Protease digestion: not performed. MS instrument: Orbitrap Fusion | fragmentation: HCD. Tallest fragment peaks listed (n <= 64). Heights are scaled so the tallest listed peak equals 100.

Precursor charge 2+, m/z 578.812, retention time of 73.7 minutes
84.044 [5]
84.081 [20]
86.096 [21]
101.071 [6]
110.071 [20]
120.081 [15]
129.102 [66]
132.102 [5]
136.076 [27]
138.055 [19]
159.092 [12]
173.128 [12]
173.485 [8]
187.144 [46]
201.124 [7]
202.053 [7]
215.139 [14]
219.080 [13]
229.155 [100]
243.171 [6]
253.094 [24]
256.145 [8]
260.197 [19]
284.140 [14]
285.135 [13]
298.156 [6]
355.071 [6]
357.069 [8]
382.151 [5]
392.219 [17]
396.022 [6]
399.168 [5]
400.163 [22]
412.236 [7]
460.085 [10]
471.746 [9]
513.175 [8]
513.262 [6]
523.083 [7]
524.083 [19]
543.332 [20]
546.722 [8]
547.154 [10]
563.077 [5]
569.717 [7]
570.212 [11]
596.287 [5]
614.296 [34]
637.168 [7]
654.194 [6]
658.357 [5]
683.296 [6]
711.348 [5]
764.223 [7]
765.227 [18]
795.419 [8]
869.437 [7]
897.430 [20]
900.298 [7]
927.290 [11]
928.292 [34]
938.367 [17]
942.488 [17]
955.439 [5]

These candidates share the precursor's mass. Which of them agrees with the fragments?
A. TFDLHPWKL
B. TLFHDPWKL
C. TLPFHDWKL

(B)
Ion types: b and y; matched: 7 for A, 12 for B and 8 for C.

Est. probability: 99%
Peak identities: 84.081: imm. K-NH3, 86.096: imm. L/I, 110.071: imm. H, 120.081: imm. F, 132.102: y1, 159.092: imm. W, 187.144: a2, 215.139: b2, 243.171: y2-NH3, 260.197: y2, 399.168: internal DPW, 400.163: internal FHD, 412.236: internal PWK, 471.746: y7^2+, 513.262: b8^2+, 543.332: y4, 596.287: b5-H2O, 614.296: b5, 658.357: y5, 711.348: b6, 795.419: y6, 869.437: a7, 897.430: b7, 942.488: y7